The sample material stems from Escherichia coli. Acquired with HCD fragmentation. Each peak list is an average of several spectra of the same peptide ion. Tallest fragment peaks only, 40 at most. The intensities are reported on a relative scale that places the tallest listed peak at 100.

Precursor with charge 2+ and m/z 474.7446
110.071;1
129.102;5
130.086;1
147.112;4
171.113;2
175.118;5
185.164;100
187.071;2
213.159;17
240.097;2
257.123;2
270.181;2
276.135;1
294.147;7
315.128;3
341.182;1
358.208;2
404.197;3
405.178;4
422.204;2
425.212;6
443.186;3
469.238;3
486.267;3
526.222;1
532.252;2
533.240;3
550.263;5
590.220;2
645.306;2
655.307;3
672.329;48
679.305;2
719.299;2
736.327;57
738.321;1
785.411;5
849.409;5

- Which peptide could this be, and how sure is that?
  VIGEQQM(+15.99)K
Confidence in the match: 0.99

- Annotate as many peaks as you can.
  129.102 -> y1-18, 130.086 -> y1-17, 147.112 -> y1, 171.113 -> int IG, 185.164 -> a2, 187.071 -> int GE, 213.159 -> b2, 257.123 -> int QQ, 270.181 -> b3, 276.135 -> y2-18, 294.147 -> y2, 315.128 -> int GEQ, 358.208 -> y3-64, 404.197 -> y3-18, 405.178 -> y3-17, 422.204 -> y3, 425.212 -> y7(2+), 443.186 -> int GEQQ, 486.267 -> y4-64, 532.252 -> y4-18, 533.240 -> y4-17, 550.263 -> y4, 672.329 -> y6-64, 679.305 -> y5, 719.299 -> y6-17, 736.327 -> y6, 785.411 -> y7-64, 849.409 -> y7

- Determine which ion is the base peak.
  The ion a2 accounts for m/z 185.164: the first 2 residues (VI), charge 1+, minus CO.

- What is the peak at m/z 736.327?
  m/z 736.327 is labelled y6, which refers to the last 6 residues (GEQQMK), charge 1+.

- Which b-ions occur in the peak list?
  b2 and b3.

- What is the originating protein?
  Cytosol aminopeptidase (pepA, P68767), residues 222 to 229.